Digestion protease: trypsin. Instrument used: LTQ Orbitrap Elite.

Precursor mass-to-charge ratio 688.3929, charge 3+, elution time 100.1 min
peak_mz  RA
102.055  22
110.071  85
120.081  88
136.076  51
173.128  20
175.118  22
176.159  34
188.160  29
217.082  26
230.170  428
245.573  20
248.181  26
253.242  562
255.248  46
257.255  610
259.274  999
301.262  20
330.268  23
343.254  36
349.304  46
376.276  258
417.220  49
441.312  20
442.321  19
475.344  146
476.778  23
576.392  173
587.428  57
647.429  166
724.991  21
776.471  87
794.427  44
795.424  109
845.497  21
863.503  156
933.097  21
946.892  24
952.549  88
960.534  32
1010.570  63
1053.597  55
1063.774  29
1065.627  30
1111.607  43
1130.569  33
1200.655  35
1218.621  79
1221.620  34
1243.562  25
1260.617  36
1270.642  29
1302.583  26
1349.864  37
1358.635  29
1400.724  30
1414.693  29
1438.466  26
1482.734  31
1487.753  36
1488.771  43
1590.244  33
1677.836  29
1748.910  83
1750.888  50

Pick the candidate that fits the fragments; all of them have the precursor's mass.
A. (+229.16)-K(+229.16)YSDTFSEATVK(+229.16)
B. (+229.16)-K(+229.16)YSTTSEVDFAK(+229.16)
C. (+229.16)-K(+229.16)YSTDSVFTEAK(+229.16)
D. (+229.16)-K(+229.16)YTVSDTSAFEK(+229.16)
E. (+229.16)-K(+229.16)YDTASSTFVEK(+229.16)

(A)
Count of matched b and y ions: 12 for A, 2 for B, 4 for C, 2 for D and 2 for E.

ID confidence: confident
Labelled peaks:
m/z 102.06: imm E
m/z 120.08: imm F
m/z 136.08: imm Y
m/z 230.17: whole tag
m/z 376.28: y1
m/z 475.34: y2
m/z 476.78: b4(2+)
m/z 576.39: y3
m/z 587.43: b1
m/z 647.43: y4
m/z 776.47: y5
m/z 845.50: y6-H2O
m/z 863.50: y6
m/z 952.55: b4
m/z 1010.57: y7
m/z 1053.60: b5
m/z 1200.66: b6